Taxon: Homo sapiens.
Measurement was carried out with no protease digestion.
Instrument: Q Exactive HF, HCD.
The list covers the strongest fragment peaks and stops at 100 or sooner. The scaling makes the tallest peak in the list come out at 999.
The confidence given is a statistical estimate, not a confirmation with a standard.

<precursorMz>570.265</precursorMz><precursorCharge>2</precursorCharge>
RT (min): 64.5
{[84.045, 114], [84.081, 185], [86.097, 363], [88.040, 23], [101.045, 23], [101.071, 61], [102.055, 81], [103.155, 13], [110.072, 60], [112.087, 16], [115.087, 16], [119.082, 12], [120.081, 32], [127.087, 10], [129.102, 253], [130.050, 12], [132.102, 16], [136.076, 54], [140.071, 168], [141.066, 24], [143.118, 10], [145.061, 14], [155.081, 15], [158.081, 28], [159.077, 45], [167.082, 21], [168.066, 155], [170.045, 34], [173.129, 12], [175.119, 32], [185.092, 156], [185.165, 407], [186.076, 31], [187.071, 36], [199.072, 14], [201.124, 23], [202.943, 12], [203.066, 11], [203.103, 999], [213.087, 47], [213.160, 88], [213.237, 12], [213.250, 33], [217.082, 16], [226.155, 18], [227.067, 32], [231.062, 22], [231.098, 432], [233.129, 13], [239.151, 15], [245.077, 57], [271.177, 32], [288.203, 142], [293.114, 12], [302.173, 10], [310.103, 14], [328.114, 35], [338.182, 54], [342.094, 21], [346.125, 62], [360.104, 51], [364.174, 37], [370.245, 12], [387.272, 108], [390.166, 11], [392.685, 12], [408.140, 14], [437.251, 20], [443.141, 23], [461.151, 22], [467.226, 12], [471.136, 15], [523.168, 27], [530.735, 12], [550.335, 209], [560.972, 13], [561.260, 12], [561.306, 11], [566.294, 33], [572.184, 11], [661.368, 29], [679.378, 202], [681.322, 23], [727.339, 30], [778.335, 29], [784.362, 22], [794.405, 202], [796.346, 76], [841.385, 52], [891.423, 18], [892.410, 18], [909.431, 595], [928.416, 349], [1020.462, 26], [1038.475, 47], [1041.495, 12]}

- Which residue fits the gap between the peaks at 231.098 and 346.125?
  A gap of 115.027 fits aspartate (D), residue mass 115.027.

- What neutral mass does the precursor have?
  In daltons, 1138.515, from (m/z − 1.00728) × 2.

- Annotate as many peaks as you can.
  132.102  y1 +L
288.203  y2 +R
387.272  y3 +V
550.335  y4 +Y
679.378  y5 +E
794.405  y6 +D
909.431  y7 +D
1038.475  y8 +E
231.098  b2 +TE
346.125  b3 +D
461.151  b4 +D
271.177  y2-NH3
370.245  y3-NH3
661.368  y5-H2O
891.423  y7-H2O
892.410  y7-NH3
1020.462  y8-H2O
213.087  b2-H2O
328.114  b3-H2O
443.141  b4-H2O
572.184  b5-H2O
203.103  a2
561.260  precursor-H2O++
203.066  DD-CO internal
217.082  ED-CO internal
227.067  ED-H2O internal
231.062  DD internal
245.077  ED internal
293.114  EY internal
342.094  EDD-H2O internal
360.104  EDD internal
408.140  DEY internal
523.168  DDEY internal
84.045  immonium E-H2O
86.097  immonium L/I
88.040  immonium D
102.055  immonium E
112.087  immonium R-NH3
136.076  immonium Y

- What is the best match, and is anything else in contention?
  TEDDEYVRL
Confidence: 0.99

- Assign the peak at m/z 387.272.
  What appears at m/z 387.272 is y3, namely the last 3 residues (VRL), charge 1+.

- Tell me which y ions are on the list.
  y1, y2, y3, y4, y5, y6, y7 and y8.

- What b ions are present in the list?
  b2, b3 and b4.

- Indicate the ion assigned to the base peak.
  The peak at m/z 203.103 belongs to a2, i.e. the first 2 residues (TE), charge 1+, minus CO.